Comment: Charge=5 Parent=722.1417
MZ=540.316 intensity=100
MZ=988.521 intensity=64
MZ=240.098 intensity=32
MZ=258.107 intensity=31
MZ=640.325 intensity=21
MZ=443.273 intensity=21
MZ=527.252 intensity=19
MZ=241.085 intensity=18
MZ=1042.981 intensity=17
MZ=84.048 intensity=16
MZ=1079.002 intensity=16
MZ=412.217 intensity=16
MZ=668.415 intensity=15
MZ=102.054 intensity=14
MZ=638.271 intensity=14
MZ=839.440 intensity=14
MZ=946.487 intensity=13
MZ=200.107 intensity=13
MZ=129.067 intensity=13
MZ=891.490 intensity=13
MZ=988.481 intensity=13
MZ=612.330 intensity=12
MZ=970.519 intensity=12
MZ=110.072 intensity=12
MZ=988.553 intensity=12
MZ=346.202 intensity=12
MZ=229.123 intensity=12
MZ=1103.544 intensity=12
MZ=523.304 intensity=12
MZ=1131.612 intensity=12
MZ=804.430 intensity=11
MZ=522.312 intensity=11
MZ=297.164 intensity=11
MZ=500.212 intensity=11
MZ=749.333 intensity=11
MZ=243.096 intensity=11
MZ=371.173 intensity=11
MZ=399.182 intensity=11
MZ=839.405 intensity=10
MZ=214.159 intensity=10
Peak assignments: 346.202 (y3 +AQK), 540.316 (y5 +PP), 668.415 (y6 +K), 1131.612 (y10), 1042.981 (y18++), 243.096 (b2 +[Acetyl]-AE), 102.054 (immonium E), 110.072 (immonium H)
Assignment: [Acetyl]-AEQEPTAEQLAQIAAENEEDEHSVNYKPPAQK
Posterior probability: 0.60
Lower-ranked matches: something else (0.40)

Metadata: The origin of the sample is Homo sapiens. Tryptic peptides from 4 µg cell lysate, injected onto 2 m monolithic silica C18 capillary column (100 µm i.d.), 8 h gradient at 500 nL/min, TripleTOF 5600. The digesting enzyme was trypsin. For these measurements the instrument was TripleTOF 5600.